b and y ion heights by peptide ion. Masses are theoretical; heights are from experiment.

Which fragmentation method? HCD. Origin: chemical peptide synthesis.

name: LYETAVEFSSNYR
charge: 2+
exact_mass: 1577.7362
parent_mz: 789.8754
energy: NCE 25
productMz: [175.119, 277.155, 338.182, 406.197, 452.225, 507.245, 539.257, 578.282, 626.289, 651.802, 677.350, 733.333, 773.358, 806.393, 902.400, 953.461, 1001.469, 1040.494, 1072.506, 1173.553, 1302.596]
height: [0.030, 0.360, 0.050, 0.200, 0.050, 0.110, 0.160, 0.230, 0.330, 0.060, 0.180, 0.050, 0.530, 0.090, 1.000, 0.050, 0.840, 0.020, 0.350, 0.360, 0.300]
ann: ["y1", "b2", "y2", "b3", "y3", "b4", "y4", "b5", "y5", "y11(2+)", "b6", "y12(2+)", "y6", "b7", "y7", "b8", "y8", "b9", "y9", "y10", "y11"]

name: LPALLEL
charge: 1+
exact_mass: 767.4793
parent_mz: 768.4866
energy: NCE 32
productMz: [211.144, 261.145, 282.181, 374.229, 395.265, 487.313, 508.349, 637.392, 655.403]
height: [0.160, 0.040, 1.000, 0.030, 0.790, 0.030, 0.210, 0.170, 0.150]
ann: ["b2", "y2", "b3", "y3", "b4", "y4", "b5", "b6", "y6"]

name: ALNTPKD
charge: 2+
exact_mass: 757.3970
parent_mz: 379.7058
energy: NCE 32
productMz: [134.045, 185.128, 262.140, 359.193, 460.240, 574.283, 687.367]
height: [0.030, 0.200, 0.240, 1.000, 0.150, 0.270, 0.050]
ann: ["y1", "b2", "y2", "y3", "y4", "y5", "y6"]

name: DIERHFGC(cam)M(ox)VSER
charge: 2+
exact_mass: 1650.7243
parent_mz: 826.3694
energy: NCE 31
productMz: [175.119, 304.162, 358.161, 391.194, 399.168, 490.262, 514.262, 569.742, 581.742, 647.793, 651.321, 712.314, 739.314, 768.856, 798.389, 854.349, 855.411, 1001.418, 1138.477, 1261.545, 1477.620]
height: [0.641, 0.062, 0.062, 0.078, 0.047, 0.062, 0.328, 0.078, 0.109, 0.359, 0.094, 0.047, 0.047, 1.000, 0.109, 0.062, 0.062, 0.109, 0.203, 0.047, 0.141]
ann: ["y1", "y2", "b3", "y3", "y6(2+)", "y4", "b4", "y9(2+)", "b9(2+)", "y10(2+)", "b5", "y11(2+)", "b12(2+)", "y12(2+)", "b6", "y7", "b7", "y8", "y9", "b10", "b12"]

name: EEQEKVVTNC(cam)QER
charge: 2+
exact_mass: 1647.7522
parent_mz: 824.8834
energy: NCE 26
productMz: [695.841, 743.357, 760.362, 807.341, 842.425, 906.410, 1005.478, 1133.573]
height: [0.333, 0.500, 0.167, 0.833, 0.333, 1.000, 0.667, 0.167]
ann: ["y11(2+)", "b6", "y12(2+)", "y6", "b7", "y7", "y8", "y9"]

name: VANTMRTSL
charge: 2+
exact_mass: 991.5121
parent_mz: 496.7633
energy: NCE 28
productMz: [132.102, 171.113, 219.134, 285.156, 354.689, 386.203, 411.711, 476.283, 607.323, 673.345, 708.371, 774.393, 822.414, 861.425, 893.451]
height: [0.040, 0.380, 0.030, 0.060, 0.010, 0.030, 0.030, 0.100, 0.260, 0.030, 0.340, 0.030, 1.000, 0.040, 0.480]
ann: ["y1", "b2", "y2", "b3", "y6(2+)", "b4", "y7(2+)", "y4", "y5", "b6", "y6", "b7", "y7", "b8", "y8"]

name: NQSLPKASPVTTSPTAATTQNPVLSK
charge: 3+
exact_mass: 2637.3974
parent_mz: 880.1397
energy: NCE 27
productMz: [147.113, 234.145, 243.109, 330.141, 347.229, 443.225, 462.251, 511.785, 540.278, 543.350, 562.309, 612.833, 656.349, 657.393, 664.364, 707.880, 739.410, 755.399, 785.452, 790.918, 808.928, 826.442, 876.960, 886.499, 927.484, 987.547, 991.513, 1022.563, 1048.535, 1058.584, 1098.597, 1123.611, 1129.621, 1198.655, 1224.658, 1230.669, 1311.690, 1327.722, 1414.754, 1515.801]
height: [0.060, 0.350, 0.410, 0.140, 0.200, 0.160, 0.060, 0.090, 0.030, 0.230, 0.110, 0.050, 0.160, 0.260, 1.000, 0.080, 0.060, 0.060, 0.210, 0.100, 0.050, 0.250, 0.060, 0.380, 0.020, 0.580, 0.020, 0.240, 0.030, 0.580, 0.110, 0.140, 0.280, 0.070, 0.130, 0.160, 0.530, 0.920, 0.100, 0.040]
ann: ["y1", "y2", "b2", "b3", "y3", "b4", "b9(2+)", "b10(2+)", "b5", "y5", "b11(2+)", "b12(2+)", "b13(2+)", "y6", "y13(2+)", "y14(2+)", "b7", "b15(2+)", "y7", "b16(2+)", "y16(2+)", "b8", "b18(2+)", "y8", "b19(2+)", "y9", "b20(2+)", "b10", "b21(2+)", "y10", "y22(2+)", "b11", "y11", "y24(2+)", "b12", "y12", "b13", "y13", "y14", "y15"]

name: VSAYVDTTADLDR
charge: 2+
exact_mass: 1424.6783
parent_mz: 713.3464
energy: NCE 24
productMz: [175.119, 187.108, 258.145, 290.146, 403.230, 421.208, 503.246, 518.257, 520.277, 584.778, 589.294, 620.296, 635.304, 690.342, 736.351, 791.389, 837.399, 906.416, 908.436, 1005.485, 1023.463, 1168.548, 1239.585, 1251.574, 1326.617]
height: [0.080, 0.100, 0.090, 0.070, 0.060, 0.430, 0.020, 0.100, 0.180, 0.110, 0.150, 0.100, 0.060, 0.190, 0.020, 0.260, 0.010, 1.000, 0.010, 0.720, 0.020, 0.310, 0.160, 0.020, 0.080]
ann: ["y1", "b2", "b3", "y2", "y3", "b4", "y9(2+)", "y4", "b5", "y10(2+)", "y5", "y11(2+)", "b6", "y6", "b7", "y7", "b8", "y8", "b9", "y9", "b10", "y10", "y11", "b12", "y12"]

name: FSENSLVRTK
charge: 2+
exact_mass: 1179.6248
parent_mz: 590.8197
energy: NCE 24
productMz: [147.113, 235.108, 248.160, 364.150, 404.262, 409.248, 473.769, 478.193, 503.330, 517.285, 565.225, 616.414, 678.309, 703.446, 777.378, 817.489, 933.479, 946.532, 1033.564]
height: [0.140, 0.340, 0.190, 0.070, 0.640, 0.140, 0.720, 0.160, 0.540, 1.000, 0.060, 0.350, 0.050, 0.490, 0.050, 0.750, 0.190, 0.460, 0.250]
ann: ["y1", "b2", "y2", "b3", "y3", "y7(2+)", "y8(2+)", "b4", "y4", "y9(2+)", "b5", "y5", "b6", "y6", "b7", "y7", "b8", "y8", "y9"]

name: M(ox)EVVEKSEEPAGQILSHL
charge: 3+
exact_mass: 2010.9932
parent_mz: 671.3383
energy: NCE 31
productMz: [132.102, 269.161, 277.085, 356.193, 376.154, 468.269, 469.277, 475.222, 539.242, 582.361, 587.768, 604.265, 623.287, 651.798, 704.875, 767.441, 818.931, 838.478, 868.465, 935.531, 948.434, 1077.477, 1193.616, 1280.648]
height: [0.150, 0.520, 0.670, 0.430, 0.790, 1.000, 0.550, 0.160, 0.080, 0.350, 0.090, 0.150, 0.090, 0.050, 0.120, 0.580, 0.390, 0.330, 0.310, 0.760, 0.070, 0.210, 0.060, 0.120]
ann: ["y1", "y2", "b2", "y3", "b3", "y9(2+)", "y4", "b4", "b9(2+)", "y5", "b10(2+)", "b5", "b11(2+)", "b12(2+)", "y13(2+)", "y7", "y15(2+)", "y8", "y16(2+)", "y9", "b8", "b9", "y11", "y12"]

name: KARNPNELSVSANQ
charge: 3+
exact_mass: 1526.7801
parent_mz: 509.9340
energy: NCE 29
productMz: [147.076, 261.119, 332.156, 356.240, 405.714, 462.257, 470.283, 505.773, 555.307, 598.823, 634.341, 681.379, 691.363, 810.422, 923.506, 1010.538, 1109.606]
height: [0.880, 0.240, 0.020, 0.020, 0.090, 0.260, 0.030, 0.620, 0.820, 1.000, 0.610, 0.020, 0.770, 0.040, 0.050, 0.040, 0.020]
ann: ["y1", "y2", "y3", "b3", "b7(2+)", "b8(2+)", "b4", "b9(2+)", "b10(2+)", "b11(2+)", "b12(2+)", "b6", "b13(2+)", "b7", "b8", "b9", "b10"]